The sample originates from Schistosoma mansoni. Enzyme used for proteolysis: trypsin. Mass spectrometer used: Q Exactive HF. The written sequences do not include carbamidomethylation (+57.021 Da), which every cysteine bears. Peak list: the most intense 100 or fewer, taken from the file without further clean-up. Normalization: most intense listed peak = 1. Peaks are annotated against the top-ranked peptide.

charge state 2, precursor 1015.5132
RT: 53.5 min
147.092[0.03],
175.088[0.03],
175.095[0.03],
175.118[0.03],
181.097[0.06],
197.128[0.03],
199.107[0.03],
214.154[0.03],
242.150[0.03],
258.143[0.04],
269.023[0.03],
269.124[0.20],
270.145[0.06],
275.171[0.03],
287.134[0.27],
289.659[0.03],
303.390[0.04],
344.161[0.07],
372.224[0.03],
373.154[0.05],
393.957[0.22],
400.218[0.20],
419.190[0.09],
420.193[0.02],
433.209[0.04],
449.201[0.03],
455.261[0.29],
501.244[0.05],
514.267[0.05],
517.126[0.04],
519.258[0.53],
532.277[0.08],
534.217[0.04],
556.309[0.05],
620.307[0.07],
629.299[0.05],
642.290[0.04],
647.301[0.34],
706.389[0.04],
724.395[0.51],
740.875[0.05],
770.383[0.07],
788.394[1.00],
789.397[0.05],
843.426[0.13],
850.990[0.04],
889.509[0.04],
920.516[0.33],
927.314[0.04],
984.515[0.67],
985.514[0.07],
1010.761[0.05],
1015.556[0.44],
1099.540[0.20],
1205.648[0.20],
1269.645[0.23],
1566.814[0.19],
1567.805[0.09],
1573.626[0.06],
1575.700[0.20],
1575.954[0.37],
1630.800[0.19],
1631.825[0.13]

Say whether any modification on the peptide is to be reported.
Yes; oxidation on M17.

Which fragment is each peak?
275.171 is y2, 519.258 is y4, 620.307 is y5, 788.394 is y7, 984.515 is y9, 1099.540 is y10, 1269.645 is y12, 1630.800 is y15, 287.134 is b3, 400.218 is b4, 258.143 is y2-NH3, 455.261 is y4-CH4SO, 501.244 is y4-H2O, 556.309 is y5-CH4SO, 724.395 is y7-CH4SO, 770.383 is y7-H2O, 920.516 is y9-CH4SO, 1205.648 is y12-CH4SO, 1566.814 is y15-CH4SO, 269.124 is b3-H2O, 372.224 is a4, 181.097 is PT-H2O internal, 197.128 is PV internal, 199.107 is PT internal, 214.154 is QL-CO internal, 242.150 is QL internal, 270.145 is PAT internal, 373.154 is PM[+15.9949]Q internal, 419.190 is PTYG internal, 449.201 is YGID internal, 532.277 is PTYGI internal, 642.290 is PATPM[+15.9949]Q internal, 647.301 is PTYGID internal, 420.193 is PTYG internal iso1, 789.397 is y7 iso1, 985.514 is y9 iso1, 1567.805 is y15-CH4SO iso1

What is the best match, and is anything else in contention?
ASQLPTYGIDPVPATPM[+15.9949]QK
Confidence: almost certain
Could also be: none in contention

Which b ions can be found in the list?
b3 and b4.

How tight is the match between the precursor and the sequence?
The theoretical m/z is 1015.5168, which gives an error of -3.5 ppm.

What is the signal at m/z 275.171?
It is y2 at m/z 275.171: the last 2 residues (QK), charge 1+.